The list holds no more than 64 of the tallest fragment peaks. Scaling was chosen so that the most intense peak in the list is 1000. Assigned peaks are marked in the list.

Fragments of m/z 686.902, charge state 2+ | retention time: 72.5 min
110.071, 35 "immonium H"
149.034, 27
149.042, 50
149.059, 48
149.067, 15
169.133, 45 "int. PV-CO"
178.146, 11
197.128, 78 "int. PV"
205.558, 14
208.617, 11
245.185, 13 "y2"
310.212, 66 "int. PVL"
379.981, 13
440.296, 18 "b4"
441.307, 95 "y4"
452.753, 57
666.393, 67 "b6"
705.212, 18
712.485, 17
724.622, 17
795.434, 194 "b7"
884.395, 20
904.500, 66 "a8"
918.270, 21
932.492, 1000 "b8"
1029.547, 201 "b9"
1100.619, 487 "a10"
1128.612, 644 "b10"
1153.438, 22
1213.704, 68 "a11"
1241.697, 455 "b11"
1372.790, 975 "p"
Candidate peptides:
1. LRVAPEEHPVLL: highly likely, 95%
Elemental formula: C63H105N17O17 | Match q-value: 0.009 | Order not fixed by the main ion series: L1-A4, P5-E6

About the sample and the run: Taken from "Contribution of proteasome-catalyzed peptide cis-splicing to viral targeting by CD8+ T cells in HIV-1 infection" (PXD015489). The sample analysed here came from Homo sapiens. Sample details: strain: CD4.221 HLA-C*03:03 transfectant; material: B cell line cells; treatment: HIV-1 NL4-3 infection; extract: HLA class I-bound peptides (W6/32 immunoprecipitation). Note that the peptides were measured with no protease digestion. The mass spectrometer was Orbitrap Fusion Lumos.